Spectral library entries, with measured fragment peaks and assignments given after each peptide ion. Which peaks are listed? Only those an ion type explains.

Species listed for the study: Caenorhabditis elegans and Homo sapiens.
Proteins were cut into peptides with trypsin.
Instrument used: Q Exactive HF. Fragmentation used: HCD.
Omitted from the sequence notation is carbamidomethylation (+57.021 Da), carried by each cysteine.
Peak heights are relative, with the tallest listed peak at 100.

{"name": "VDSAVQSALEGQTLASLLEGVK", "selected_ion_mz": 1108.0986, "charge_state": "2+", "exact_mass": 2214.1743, "ms2": [[373.171, 100.0, "b4"], [1215.696, 80.1, "y12"], [355.160, 71.4, "b4-H2O"], [1344.738, 57.0, "y13"], [745.447, 48.6, "y7"], [1615.893, 47.1, "y16"], [1457.824, 46.9, "y14"], [816.485, 41.1, "y8"], [545.330, 39.8, "y5"], [274.103, 39.2, "internal-DSA"], [432.246, 35.4, "y4"], [303.203, 35.1, "y3"], [1030.617, 31.7, "y10"], [302.134, 30.8, "b3"], [284.124, 29.5, "b3-H2O"], [1528.861, 27.5, "y15"], [256.093, 27.1, "internal-DSA-H2O"], [472.240, 26.8, "b5"], [228.134, 23.6, "internal-VQ"], [1743.953, 22.6, "y17"], [215.103, 22.4, "b2"], [658.416, 22.3, "y6"], [345.177, 22.1, "a4"], [258.145, 21.6, "internal-SAV"], [929.571, 21.6, "y9"], [1726.932, 21.0, "y17-NH3"], [600.298, 16.1, "b6"], [287.135, 14.5, "internal-QSA"], [386.204, 12.5, "internal-SAVQ"], [1158.673, 12.3, "y11"], [216.098, 11.9, "internal-QS"], [669.321, 11.7, "b7-H2O"], [159.077, 10.9, "internal-SA"], [687.331, 10.7, "b7"], [414.234, 10.6, "y4-H2O"], [758.369, 9.8, "b8"], [1326.728, 9.7, "y13-H2O"], [582.286, 9.6, "b6-H2O"], [299.171, 9.1, "internal-AVQ"], [400.220, 8.8, "internal-QSAL"], [243.134, 8.8, "internal-LE"], [740.356, 8.6, "b8-H2O"], [314.171, 8.4, "internal-ALE"], [240.134, 8.2, "internal-SAV-H2O"], [871.452, 8.1, "b9"], [269.123, 7.7, "internal-QSA-H2O"], [272.160, 7.6, "internal-SAL"]]}
Confidence: 0.99

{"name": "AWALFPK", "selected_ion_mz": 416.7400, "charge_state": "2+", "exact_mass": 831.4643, "ms2": [[86.097, 100.0, "L/I immonium"], [244.166, 94.3, "y2"], [120.081, 46.5, "F immonium"], [70.066, 31.6, "P immonium"], [230.129, 31.6, "a2"], [147.113, 25.6, "y1"], [84.081, 22.0, "K-NH3 immonium"], [129.102, 21.9, "y1-H2O"], [258.124, 19.2, "b2"], [575.356, 18.3, "y5"], [226.155, 15.6, "y2-H2O"], [130.086, 13.6, "y1-NH3"], [391.235, 13.1, "y3"], [159.091, 12.8, "W immonium"], [185.128, 6.6, "internal-AL"], [261.158, 5.6, "internal-LF"], [157.133, 5.2, "internal-AL-CO"], [372.709, 4.8, "y6-NH3 2+"], [233.165, 4.5, "internal-LF-CO"], [245.129, 3.9, "internal-FP"]]}
Confidence: 0.95